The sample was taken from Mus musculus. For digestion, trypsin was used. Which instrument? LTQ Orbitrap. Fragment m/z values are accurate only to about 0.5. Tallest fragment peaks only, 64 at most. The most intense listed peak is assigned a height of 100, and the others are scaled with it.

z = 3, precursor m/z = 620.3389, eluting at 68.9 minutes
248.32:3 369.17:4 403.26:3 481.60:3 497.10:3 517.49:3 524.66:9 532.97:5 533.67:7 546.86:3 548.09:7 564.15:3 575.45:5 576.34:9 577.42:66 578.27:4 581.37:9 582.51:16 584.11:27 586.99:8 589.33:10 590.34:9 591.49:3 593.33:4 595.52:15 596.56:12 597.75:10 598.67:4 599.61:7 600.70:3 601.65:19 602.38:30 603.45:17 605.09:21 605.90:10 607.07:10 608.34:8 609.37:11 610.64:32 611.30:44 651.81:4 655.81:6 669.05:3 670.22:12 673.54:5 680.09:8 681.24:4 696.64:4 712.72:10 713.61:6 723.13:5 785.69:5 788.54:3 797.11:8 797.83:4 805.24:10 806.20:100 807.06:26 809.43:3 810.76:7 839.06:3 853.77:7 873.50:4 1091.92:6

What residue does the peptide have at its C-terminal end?
Lysine (K)

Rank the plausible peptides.
LK(+6.02)GEMMDLQHGSLFLK(+6.02), very strong

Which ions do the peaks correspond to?
| m/z | ion |
|---|---|
| 670.22 | y6+ |
| 524.66 | y9++ |
| 582.51 | y10++ |
| 806.20 | y14++ |
| 873.50 | y15++ |
| 595.52 | b10++ |

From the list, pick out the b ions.
b10.